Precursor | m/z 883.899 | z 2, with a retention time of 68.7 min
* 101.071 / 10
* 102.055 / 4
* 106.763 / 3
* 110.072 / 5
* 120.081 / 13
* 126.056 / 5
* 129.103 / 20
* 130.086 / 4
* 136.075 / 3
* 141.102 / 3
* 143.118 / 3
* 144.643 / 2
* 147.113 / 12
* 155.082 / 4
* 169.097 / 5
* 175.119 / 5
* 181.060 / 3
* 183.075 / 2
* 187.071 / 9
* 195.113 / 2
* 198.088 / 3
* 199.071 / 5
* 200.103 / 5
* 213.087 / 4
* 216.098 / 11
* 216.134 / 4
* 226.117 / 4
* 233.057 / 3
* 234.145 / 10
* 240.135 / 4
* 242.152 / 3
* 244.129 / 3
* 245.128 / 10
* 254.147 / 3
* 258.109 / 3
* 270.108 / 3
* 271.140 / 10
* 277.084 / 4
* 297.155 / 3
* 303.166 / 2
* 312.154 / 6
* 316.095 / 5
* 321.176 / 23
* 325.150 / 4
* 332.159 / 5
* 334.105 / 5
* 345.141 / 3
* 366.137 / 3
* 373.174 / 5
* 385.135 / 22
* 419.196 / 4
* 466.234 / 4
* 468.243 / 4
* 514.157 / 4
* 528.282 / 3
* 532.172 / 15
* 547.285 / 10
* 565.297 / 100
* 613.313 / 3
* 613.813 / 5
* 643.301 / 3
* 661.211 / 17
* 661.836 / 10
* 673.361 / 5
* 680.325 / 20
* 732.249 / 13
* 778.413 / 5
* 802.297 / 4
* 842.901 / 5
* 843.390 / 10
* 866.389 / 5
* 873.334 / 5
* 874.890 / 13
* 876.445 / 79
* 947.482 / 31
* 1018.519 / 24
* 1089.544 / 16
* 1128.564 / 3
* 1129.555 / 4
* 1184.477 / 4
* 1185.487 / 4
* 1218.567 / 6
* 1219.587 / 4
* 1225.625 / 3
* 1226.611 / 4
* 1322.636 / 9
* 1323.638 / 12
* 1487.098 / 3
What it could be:
  QSEGM[Oxidation]EAAAPVDPFSSK: very strong, 99%
Mods: oxidation on M5
Chemical formula: C74H115N19O29S
Monoisotopic mass: 1765.7829 Da
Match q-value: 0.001
Protein: Uncharacterized protein (D9Q98_008951, A0A9D4YT69)
Species: Chlorella vulgaris
Fragment ions:
y5	565.30
y8	876.45
y9	947.48
y10	1018.52
y3	321.18
b4-NH3	385.14
y1-H2O	129.10
y6	680.33
b6-NH3	661.21
b5-NH3	532.17
p-H2O++	874.89
imm. F	120.08
b7-NH3	732.25
y1	147.11
b2	216.10
a1	101.07
internal PF	245.13
y2	234.15
y5-H2O	547.29
internal EG	187.07
internal PVD	312.15
internal AP	169.10
b9-H2O	873.33
internal EGM[Oxidation]	334.11
b2-NH3	199.07
internal EGM[Oxidation]-H2O	316.10
internal PFS	332.16
internal M[Oxidation]E	277.08
internal DP	213.09
internal AAP	240.14
b12-H2O isotope	1185.49
imm. E	102.06
y1-NH3	130.09
b12-H2O	1184.48
b8-H2O	802.30
y2-H2O	216.13
y4	468.24
internal AP-CO	141.10
b3	345.14
b2-H2O	198.09
y3-H2O	303.17

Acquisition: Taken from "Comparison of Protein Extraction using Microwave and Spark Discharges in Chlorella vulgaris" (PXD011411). Derived from Chlorella vulgaris. Recorded for this sample: material: whole cells; treatment: spark discharge; extract: pellet; time: directly processed. Proteins were subjected to digestion with trypsin. Note that the data were acquired on Q Exactive with HCD fragmentation.